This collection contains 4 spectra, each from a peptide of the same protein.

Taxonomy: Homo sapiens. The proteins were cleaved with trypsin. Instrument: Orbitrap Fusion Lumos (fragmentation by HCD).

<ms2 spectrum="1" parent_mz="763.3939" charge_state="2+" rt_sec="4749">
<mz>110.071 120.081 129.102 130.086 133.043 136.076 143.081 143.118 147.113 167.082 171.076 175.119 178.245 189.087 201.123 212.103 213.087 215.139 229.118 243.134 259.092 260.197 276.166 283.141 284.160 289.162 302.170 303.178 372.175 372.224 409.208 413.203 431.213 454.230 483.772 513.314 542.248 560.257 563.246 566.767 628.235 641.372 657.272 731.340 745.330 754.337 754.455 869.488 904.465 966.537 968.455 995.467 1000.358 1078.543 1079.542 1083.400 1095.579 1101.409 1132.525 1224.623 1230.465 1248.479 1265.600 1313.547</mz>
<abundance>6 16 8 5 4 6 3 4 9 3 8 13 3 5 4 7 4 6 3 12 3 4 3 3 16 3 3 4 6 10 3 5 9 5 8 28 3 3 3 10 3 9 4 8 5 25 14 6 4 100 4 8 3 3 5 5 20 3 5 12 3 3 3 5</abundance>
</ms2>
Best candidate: STLEEPN[Deamidated]LQPLQR (prob. 99%)
Ions assigned: 171.076 -> b2-H2O; 175.119 -> y1; 189.087 -> b2; 201.123 -> internal N[Deamidated]L-CO; 213.087 -> internal PN[Deamidated]; 215.139 -> internal TL; 229.118 -> internal N[Deamidated]L; 243.134 -> internal LE; 259.092 -> internal EE; 284.160 -> b3-H2O; 302.170 -> b3; 303.178 -> y2; 372.175 -> internal LEE; 413.203 -> b4-H2O; 431.213 -> b4; 454.230 -> internal PN[Deamidated]LQ; 483.772 -> y8++; 513.314 -> y4; 542.248 -> b5-H2O; 560.257 -> b5; 641.372 -> y5; 754.455 -> y6; 869.488 -> y7; 966.537 -> y8; 995.467 -> b9-H2O; 1078.543 -> y9-NH3; 1095.579 -> y9; 1224.623 -> y10

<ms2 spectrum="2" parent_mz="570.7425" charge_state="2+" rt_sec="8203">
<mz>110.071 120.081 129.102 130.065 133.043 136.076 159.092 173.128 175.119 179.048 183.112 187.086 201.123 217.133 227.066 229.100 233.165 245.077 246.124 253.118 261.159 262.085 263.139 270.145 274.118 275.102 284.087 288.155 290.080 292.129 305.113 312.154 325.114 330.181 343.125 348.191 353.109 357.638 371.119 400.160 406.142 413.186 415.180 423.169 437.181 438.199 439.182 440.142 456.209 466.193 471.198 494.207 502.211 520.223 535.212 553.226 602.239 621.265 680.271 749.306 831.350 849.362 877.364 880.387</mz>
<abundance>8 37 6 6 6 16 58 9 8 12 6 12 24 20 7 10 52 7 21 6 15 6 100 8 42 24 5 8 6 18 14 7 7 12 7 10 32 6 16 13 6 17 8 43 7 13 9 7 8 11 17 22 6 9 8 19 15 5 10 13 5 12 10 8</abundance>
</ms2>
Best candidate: SWYPSPMWS (prob. 99%)
Ions assigned: 136.076 -> imm Y; 159.092 -> imm W; 246.124 -> a2; 274.118 -> b2; 292.129 -> y2; 413.186 -> internal PSPM; 415.180 -> internal PMW; 423.169 -> y3; 437.181 -> b3; 502.211 -> y4-H2O; 520.223 -> y4; 621.265 -> b5; 831.350 -> b7-H2O; 849.362 -> b7

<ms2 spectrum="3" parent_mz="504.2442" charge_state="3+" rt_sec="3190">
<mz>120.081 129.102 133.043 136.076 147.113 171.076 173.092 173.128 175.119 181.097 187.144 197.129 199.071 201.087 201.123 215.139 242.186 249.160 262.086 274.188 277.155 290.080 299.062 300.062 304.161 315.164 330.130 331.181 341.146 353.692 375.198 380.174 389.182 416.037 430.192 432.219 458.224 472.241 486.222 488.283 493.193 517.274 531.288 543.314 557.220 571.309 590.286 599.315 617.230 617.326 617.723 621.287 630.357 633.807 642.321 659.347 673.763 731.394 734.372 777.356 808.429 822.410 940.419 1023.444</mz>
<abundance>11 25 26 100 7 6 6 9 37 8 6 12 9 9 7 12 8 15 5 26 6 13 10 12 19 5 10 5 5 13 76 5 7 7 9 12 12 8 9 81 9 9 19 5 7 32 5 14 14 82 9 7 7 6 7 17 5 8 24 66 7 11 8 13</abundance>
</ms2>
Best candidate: LKDDVYC[Carbamidomethyl]ELAER (prob. 99%)
Ions assigned: 133.043 -> imm C(cam); 136.076 -> imm Y; 173.092 -> internal AE-CO; 175.119 -> y1; 201.087 -> internal AE; 242.186 -> b2; 262.086 -> internal C[Carbamidomethyl]E-CO; 277.155 -> b5-H2O++; 290.080 -> internal C[Carbamidomethyl]E; 304.161 -> y2; 330.130 -> internal DDV; 375.198 -> y3; 380.174 -> y6-H2O++; 389.182 -> y6++; 458.224 -> internal KDDV; 472.241 -> b4; 488.283 -> y4; 493.193 -> internal DDVY; 543.314 -> a5; 571.309 -> b5; 599.315 -> y5-H2O; 617.326 -> y5; 734.372 -> b6; 777.356 -> y6; 940.419 -> y7; 1023.444 -> b8

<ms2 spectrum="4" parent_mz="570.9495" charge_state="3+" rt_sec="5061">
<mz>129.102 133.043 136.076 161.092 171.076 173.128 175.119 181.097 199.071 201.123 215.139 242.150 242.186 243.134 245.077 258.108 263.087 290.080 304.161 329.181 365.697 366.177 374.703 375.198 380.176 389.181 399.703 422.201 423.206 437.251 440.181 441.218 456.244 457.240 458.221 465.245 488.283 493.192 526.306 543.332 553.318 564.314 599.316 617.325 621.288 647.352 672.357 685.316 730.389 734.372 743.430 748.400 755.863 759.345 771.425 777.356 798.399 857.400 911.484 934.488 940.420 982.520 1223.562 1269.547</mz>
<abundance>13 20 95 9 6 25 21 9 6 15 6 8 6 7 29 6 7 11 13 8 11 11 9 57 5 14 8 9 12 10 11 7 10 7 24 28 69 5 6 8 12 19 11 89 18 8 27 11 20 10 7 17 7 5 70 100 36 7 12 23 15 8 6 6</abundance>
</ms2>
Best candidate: SLLKDDVYC[Carbamidomethyl]ELAER (prob. 99%)
Ions assigned: 133.043 -> imm C(cam); 136.076 -> imm Y; 173.128 -> a2; 175.119 -> y1; 201.123 -> b2; 215.139 -> internal EL-CO; 242.186 -> internal LK; 243.134 -> internal EL; 290.080 -> internal C[Carbamidomethyl]E; 304.161 -> y2; 375.198 -> y3; 380.176 -> y6-H2O++; 389.181 -> y6++; 458.221 -> internal KDDV; 488.283 -> y4; 493.192 -> internal DDVY; 599.316 -> y5-H2O; 617.325 -> y5; 672.357 -> b6; 743.430 -> a7; 755.863 -> y12++; 759.345 -> y6-H2O; 771.425 -> b7; 777.356 -> y6; 934.488 -> b8; 940.420 -> y7; 1223.562 -> b10; 1269.547 -> y10

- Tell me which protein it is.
  Coiled-coil domain-containing protein 80 (CCDC80, Q76M96).

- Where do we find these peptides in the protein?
  STLEEPNLQPLQR (64-76), SLLKDDVYCELAER (169-182), LKDDVYCELAER (171-182), SWYPSPMWS (877-885).

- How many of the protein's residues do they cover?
  The coverage comes to 36 of 950 residues, or 4%.